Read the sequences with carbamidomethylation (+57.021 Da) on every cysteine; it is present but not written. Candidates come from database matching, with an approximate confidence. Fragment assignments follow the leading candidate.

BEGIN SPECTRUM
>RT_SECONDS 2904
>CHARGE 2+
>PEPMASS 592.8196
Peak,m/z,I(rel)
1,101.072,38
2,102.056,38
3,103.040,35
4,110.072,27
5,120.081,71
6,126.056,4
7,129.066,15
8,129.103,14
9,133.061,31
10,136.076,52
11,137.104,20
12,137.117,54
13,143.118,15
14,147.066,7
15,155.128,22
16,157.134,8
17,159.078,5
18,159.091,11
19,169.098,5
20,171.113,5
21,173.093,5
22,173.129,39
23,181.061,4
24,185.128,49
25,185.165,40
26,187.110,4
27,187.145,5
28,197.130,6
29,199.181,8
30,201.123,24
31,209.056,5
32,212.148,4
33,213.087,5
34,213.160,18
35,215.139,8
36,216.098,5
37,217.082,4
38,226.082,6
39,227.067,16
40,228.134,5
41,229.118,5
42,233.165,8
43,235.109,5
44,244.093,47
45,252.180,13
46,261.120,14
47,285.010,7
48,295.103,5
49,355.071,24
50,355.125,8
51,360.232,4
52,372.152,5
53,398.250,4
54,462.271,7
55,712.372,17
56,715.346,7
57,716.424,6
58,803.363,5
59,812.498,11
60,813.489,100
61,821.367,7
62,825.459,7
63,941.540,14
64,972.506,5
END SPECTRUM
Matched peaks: 101.072 is imm(Q), 120.081 is imm(F), 185.128 is y1, 216.098 is a2, 226.082 is b2-H2O, 227.067 is b2-NH3, 244.093 is b2, 355.125 is b3-NH3, 372.152 is b3, 462.271 is y8-H2O(2+), 716.424 is y6, 813.489 is y7, 941.540 is y8
Leading candidate: DQQPGTFLLR(+10)
Confidence: tentative, 55%

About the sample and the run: SILAC-labeled Huh7.5 cells, biotin labeling, streptavidin pull-down of mixed light/heavy lysates, SDS-PAGE and in-gel trypsin digestion; nanoAcquity C18 60 min gradient, Q Exactive DDA top15 HCD. Conditions of this sample: organism: Homo sapiens; hepatitis C virus; strain: Huh7.5; material: cell lysate streptavidin pull-down; extract: biotinylated proteins, streptavidin enrichment, in-gel trypsin digest. Peptides were produced with trypsin as the protease. Spectra were recorded on Q Exactive using HCD fragmentation.